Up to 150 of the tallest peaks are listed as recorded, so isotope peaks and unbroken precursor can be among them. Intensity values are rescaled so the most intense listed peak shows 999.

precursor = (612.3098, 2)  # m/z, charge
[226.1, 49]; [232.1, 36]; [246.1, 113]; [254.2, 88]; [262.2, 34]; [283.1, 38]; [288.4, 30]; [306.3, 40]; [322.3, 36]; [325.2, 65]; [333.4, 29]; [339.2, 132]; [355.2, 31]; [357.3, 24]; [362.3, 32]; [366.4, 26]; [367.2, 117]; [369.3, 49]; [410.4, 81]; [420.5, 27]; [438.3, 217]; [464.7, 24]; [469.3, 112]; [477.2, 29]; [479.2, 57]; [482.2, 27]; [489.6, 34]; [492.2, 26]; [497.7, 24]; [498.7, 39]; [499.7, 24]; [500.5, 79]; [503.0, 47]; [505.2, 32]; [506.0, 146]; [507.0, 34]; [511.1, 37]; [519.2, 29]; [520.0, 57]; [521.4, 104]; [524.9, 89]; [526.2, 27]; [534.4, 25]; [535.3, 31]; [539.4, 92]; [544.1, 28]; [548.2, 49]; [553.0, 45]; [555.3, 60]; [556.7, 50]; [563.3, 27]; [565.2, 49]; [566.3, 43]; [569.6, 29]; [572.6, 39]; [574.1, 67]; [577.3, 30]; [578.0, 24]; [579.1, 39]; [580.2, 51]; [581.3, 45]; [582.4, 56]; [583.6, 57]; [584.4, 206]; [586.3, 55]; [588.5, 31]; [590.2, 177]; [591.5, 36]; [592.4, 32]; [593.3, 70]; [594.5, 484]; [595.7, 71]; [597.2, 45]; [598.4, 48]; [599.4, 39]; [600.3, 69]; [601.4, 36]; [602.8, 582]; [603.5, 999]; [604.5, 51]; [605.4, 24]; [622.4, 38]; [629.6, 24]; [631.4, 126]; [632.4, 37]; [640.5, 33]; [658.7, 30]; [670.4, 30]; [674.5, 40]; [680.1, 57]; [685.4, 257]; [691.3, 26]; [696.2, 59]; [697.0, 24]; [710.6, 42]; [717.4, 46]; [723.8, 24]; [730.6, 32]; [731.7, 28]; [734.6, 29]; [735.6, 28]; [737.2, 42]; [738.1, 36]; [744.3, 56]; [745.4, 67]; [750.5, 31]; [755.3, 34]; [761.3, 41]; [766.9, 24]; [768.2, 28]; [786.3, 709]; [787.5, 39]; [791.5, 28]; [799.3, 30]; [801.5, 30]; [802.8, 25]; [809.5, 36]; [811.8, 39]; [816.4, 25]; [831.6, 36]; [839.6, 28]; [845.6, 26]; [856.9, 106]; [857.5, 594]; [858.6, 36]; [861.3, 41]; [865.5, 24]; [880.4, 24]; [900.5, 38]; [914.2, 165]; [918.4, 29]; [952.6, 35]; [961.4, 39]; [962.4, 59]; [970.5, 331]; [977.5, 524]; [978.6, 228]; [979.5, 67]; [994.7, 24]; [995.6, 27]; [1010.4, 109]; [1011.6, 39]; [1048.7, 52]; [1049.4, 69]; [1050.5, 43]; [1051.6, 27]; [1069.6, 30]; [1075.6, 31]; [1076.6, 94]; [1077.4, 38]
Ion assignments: 306.3 is y2 | 469.3 is y3 | 584.4 is y4 | 685.4 is y5 | 786.3 is y6 | 857.5 is y7 | 970.5 is y8 | 254.2 is b3 | 367.2 is b4 | 438.3 is b5 | 539.4 is b6 | 640.5 is b7 | 952.6 is y8-H2O | 521.4 is b6-H2O | 410.4 is a5 | 603.5 is precursor-H2O²⁺ | 787.5 is y6+i | 858.6 is y7+i
Sequence: GPVIATTDYMR (confident, 99%)
Modified residues: none | Backbone bonds with an ion: 7 of 10 | Neutral mass: 1222.605 Da | Order not fixed by the main ion series: G1-V3, M10-R11

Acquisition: Organisms in this study: Bathymodiolus thermophilus and Bathymodiolus azoricus. Sample conditions: material: gill tissue. Enzyme: trypsin. The fragment scans are low resolution (about ±0.5 m/z).